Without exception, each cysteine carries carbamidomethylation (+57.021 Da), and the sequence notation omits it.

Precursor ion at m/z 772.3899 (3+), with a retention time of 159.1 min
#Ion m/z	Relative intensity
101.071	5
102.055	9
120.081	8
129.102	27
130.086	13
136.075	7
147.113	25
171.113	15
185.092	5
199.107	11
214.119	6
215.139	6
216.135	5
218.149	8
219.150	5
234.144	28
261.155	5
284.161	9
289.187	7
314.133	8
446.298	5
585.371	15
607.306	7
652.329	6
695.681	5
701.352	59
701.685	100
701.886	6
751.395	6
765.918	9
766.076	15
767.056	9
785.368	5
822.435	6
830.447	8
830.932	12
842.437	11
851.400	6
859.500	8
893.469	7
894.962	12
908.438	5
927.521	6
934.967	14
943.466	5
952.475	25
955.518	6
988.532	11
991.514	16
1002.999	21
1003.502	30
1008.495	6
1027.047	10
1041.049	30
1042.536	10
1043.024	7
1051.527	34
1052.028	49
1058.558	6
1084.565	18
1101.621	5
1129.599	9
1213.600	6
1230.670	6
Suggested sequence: GGVPTDEEQATGLEREIMLAAK
ID confidence: 99%
Also possible: n/a
Formula: C97H163N27O36S | Calculated mass: 2314.1475 Da | Error: +0.2 ppm | Intensity explained: 54% | Protein: Cytochrome c oxidase subunit 5B, mitochondrial (COX5B, P10606) | Position in protein: 35-56 | Species: Homo sapiens | Observed mass: 2314.148 Da
Fragment assignments: imm. Q = 101.071; imm. E = 102.055; y1-H2O = 129.102; y1-NH3 = 130.086; y1 = 147.113; b3 = 214.119; y2 = 218.149; y3 = 289.187; int(PTD) = 314.133; y19+++ = 701.352; y19+++ iso1 = 701.685; y13++ = 701.886; y14++ = 765.918; y15++ = 830.447; y16++ = 894.962; y17-H2O++ = 943.466; y17++ = 952.475; y18++ = 1002.999; y18++ iso1 = 1003.502; y19++ = 1051.527; y19++ iso1 = 1052.028

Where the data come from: Origin (species): Homo sapiens. Experimental condition: method: Q Exactive, LC-MS/MS. Fragmentation mode: HCD.